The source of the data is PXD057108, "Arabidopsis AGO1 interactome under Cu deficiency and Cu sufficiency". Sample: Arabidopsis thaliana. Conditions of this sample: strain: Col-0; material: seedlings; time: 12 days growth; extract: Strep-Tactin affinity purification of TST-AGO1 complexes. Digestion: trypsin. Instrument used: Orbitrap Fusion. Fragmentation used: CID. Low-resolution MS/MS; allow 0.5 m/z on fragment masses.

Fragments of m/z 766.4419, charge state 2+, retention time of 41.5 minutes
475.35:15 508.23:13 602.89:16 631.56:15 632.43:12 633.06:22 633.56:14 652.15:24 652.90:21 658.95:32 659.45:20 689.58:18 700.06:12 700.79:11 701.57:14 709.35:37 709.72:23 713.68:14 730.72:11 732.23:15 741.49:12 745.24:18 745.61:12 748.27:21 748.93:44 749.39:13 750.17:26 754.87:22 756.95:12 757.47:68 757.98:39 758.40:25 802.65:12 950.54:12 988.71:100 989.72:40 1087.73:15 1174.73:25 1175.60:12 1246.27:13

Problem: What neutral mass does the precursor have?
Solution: Applying (m/z − 1.00728) × 2 yields 1530.869 Da.

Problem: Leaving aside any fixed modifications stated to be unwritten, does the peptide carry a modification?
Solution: Modifications to report: none.

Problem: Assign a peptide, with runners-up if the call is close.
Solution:
1. NTAASVGEITLKVTK 0.99

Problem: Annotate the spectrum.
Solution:
- 475.35: y4
- 658.95: y13^2
- 689.58: y6
- 709.35: y14^2
- 757.47: prec-18^2
- 802.65: y7
- 988.71: y9
- 989.72: y9 iso1
- 1087.73: y10
- 1174.73: y11
- 1175.60: y11 iso1